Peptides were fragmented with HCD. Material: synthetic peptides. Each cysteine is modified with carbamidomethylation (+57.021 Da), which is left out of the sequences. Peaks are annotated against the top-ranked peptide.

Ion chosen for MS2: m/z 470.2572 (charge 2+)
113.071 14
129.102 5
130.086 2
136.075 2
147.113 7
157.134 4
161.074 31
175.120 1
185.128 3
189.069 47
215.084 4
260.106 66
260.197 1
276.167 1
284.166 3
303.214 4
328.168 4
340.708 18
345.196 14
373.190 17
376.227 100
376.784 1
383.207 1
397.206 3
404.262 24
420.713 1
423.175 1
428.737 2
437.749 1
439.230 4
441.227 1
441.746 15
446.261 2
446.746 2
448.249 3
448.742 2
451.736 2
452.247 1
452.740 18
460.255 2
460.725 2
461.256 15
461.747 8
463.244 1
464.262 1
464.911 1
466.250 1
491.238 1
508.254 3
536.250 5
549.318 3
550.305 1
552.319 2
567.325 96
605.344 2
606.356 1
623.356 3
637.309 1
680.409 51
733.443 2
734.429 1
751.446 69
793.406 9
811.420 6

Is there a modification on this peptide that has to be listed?
The answer is no.

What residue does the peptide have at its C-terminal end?
K, lysine.

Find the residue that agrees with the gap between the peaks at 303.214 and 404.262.
The residue matching the gap of 101.048 is threonine (T), residue mass 101.048.

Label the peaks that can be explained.
y1-H2O+ (129.10), y1-NH3+ (130.09), Imm-Y (136.08), y1+ (147.11), AL-CO internal (157.13), a2+ (161.07), AL internal (185.13), b2+ (189.07), b3+ (260.11), y4++ (284.17), y2+ (303.21), y5++ (340.71), a4+ (345.20), b4+ (373.19), y6++ (376.23), b7++ (397.21), y3+ (404.26), y7++ (441.75), p-H2O++ (461.26), p-NH3++ (461.75), b5+ (536.25), y4-H2O+ (549.32), y4+ (567.33), y5+ (680.41), y6-H2O+ (733.44), y6+ (751.45), b7+ (793.41)

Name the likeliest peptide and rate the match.
- GMALYTRK, confident